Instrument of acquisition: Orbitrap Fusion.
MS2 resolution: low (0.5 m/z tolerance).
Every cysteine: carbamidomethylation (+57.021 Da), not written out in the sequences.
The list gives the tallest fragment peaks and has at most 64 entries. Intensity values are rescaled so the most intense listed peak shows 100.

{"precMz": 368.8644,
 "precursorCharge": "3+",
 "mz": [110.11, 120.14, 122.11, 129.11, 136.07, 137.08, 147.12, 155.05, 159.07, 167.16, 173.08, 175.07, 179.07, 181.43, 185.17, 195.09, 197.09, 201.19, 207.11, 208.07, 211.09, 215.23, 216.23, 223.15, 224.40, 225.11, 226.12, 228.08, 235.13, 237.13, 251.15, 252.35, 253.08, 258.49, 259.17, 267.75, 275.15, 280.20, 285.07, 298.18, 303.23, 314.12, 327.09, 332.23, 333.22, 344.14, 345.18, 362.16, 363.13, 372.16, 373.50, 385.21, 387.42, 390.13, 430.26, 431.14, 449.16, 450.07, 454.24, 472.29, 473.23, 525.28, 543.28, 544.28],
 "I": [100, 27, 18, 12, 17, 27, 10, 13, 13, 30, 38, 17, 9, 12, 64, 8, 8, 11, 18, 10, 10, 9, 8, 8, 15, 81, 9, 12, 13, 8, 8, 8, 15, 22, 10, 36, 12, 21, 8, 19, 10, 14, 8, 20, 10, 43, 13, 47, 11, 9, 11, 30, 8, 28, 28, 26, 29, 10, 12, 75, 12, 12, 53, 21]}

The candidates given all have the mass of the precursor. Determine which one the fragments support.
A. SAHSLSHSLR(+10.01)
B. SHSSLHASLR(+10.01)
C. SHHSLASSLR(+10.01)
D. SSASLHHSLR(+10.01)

C

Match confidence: 99%
Peak assignments: y1+ (185.17) | y2+ (298.18) | y3+ (385.21) | y4+ (472.29) | y4++ (237.13) | y5+ (543.28) | y7++ (372.16) | b2+ (225.11) | b3+ (362.16) | b4+ (449.16) | y1-H2O+ (167.16) | y2-H2O+ (280.20) | y4-H2O+ (454.24) | b2-H2O+ (207.11) | b3-H2O+ (344.14) | a2+ (197.09) | immonium H (110.11) | b3+ iso1 (363.13) | b4+ iso1 (450.07) | y4+ iso1 (473.23) | y5+ iso1 (544.28)